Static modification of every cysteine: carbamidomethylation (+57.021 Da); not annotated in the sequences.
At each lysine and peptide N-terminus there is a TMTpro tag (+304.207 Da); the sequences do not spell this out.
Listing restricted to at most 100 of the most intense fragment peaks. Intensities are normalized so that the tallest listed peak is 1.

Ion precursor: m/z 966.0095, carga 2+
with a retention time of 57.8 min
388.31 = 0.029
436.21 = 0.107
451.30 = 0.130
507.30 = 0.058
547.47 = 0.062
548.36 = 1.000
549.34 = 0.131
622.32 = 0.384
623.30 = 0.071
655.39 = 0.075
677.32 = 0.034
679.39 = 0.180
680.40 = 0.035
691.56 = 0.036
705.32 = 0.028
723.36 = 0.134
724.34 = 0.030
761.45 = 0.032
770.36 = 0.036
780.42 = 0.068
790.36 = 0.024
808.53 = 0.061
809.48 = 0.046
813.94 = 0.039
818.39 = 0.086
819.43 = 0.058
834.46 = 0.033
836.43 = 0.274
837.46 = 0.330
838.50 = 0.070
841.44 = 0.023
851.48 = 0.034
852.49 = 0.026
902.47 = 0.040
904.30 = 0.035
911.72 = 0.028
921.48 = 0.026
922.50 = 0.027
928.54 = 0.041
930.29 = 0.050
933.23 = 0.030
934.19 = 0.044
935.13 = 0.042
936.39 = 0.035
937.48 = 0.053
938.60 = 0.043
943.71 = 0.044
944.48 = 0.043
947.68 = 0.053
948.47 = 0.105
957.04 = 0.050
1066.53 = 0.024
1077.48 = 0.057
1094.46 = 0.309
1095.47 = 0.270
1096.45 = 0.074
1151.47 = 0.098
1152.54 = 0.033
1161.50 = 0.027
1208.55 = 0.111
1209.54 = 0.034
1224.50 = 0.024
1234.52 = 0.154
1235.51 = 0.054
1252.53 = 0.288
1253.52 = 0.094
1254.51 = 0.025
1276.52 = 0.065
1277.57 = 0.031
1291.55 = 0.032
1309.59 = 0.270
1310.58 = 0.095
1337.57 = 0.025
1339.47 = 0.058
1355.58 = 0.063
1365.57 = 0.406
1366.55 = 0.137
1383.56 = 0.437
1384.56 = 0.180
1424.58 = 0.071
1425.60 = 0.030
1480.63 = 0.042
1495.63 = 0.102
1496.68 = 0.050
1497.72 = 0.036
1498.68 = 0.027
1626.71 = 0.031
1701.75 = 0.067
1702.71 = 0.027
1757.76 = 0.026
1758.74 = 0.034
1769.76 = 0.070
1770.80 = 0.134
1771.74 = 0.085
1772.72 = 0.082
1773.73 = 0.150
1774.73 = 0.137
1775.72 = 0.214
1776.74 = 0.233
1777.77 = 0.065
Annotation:
- 548.36: y2
- 1383.56: b10
- 1365.57: b10-H2O
- 622.32: b3
- 837.46: y5
- 1094.46: b7
- 1252.53: b9
- 836.43: b5
- 1309.59: y9
- 1384.56: b10 M+1
- 679.39: y3
- 1234.52: b9-H2O
- 1366.55: b10-H2O M+1
- 723.36: b4
- 549.34: y2 M+1
- 451.30: y1
- 1208.55: y8
- 436.21: b1
- 948.47: y6-H2O
- 1495.63: y11
- 1151.47: b8
- 1310.58: y9 M+1
- 1253.52: b9 M+1
- 818.39: b5-H2O
- 655.39: y9(2+)
- 623.30: b3 M+1
- 838.50: y5 M+1
- 780.42: y4
- 1355.58: a10
- 507.30: b2
- 1235.51: b9-H2O M+1
- 937.48: a6
- 957.04: prec-H2O(2+)
- 1496.68: y11 M+1
- 1480.63: b11
- 680.40: y3 M+1
- 1209.54: y8 M+1
- 1152.54: b8 M+1
- 724.34: b4 M+1
- 705.32: b4-H2O
- 1066.53: a7
Candidate peptides: {"MADTIEEGTMPK": 0.99}
Mods: only the fixed ones; Molecular formula: C70[13C]14H141N15[15N]4O27S2; Calculated monoisotopic mass: 1930.0037 Da; Error: +0.4 ppm; Bonds covered: 10 of 11; Organism: Homo sapiens; Termini: one end was not made by the enzyme

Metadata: The sample was prepared from Homo sapiens. Conditions of this sample: material: retina (macular punch inferior to fovea); mixed in multiplex: post-mortem interval 12 h and 18 h, 7 donors; fraction: high pH fraction 22% acetonitrile. Proteins were proteolysed with trypsin. Data were collected with CID fragmentation on Orbitrap Eclipse. Fragments were measured at unit resolution, so match them within 0.5 m/z.